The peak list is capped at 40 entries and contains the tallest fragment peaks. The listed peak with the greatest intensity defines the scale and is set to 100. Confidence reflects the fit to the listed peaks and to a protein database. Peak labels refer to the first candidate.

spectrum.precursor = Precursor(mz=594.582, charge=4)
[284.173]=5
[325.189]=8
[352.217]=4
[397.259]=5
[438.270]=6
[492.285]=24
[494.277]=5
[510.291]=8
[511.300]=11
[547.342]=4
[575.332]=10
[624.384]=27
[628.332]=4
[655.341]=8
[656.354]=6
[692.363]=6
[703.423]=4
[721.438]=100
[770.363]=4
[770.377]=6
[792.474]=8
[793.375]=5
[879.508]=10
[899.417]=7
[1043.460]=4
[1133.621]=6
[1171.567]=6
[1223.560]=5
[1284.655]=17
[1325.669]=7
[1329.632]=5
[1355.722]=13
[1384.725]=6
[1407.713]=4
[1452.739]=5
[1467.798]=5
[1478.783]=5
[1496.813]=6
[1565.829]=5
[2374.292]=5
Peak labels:
ion	m/z
y(2) +HK	284.17
y(3) +I	397.26
y(4) +N	511.30
y(5) +L	624.38
y(6) +P	721.44
y(7) +A	792.47
y(8) +S	879.51
b(4)	492.29
b(5) +Y	655.34
b(6) +D	770.38
b(7) +E	899.42
b(10) +SGK	1171.57
b(11) +L	1284.66
b(12)++ +V	692.36
b(13) +L	1496.81
y(4)-NH3	494.28
b(13)-H2O	1478.78
b(14)-H2O	1565.83
int(PLN)	325.19
int(PLNI)	438.27
int(PLNIH)	575.33
Match: SYKIYDESGKLVLSAPLNIHK (99%)
Mods: none
Molecular formula: C109H175N27O32
Calculated monoisotopic mass: 2374.2896 Da
Explained intensity: 73%
Cleavages seen: 14 of 20
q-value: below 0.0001
Protein: T9SS C-terminal target domain-containing protein (D1632_17690, A0A3M7L7F5)
Protein positions: 224-244
Taxon: Chryseobacterium nematophagum
Residues the ladder does not order: S1-I4, S8-K10, H20-K21

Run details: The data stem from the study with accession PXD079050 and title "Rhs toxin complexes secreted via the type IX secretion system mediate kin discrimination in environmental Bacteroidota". The sample originates from Chryseobacterium nematophagum. Experimental condition: material: culture supernatant (secreted proteins); genotype: wild type; time: overnight culture; extract: TCA precipitation. Proteolytic enzyme: trypsin. The measurements were made on timsTOF HT.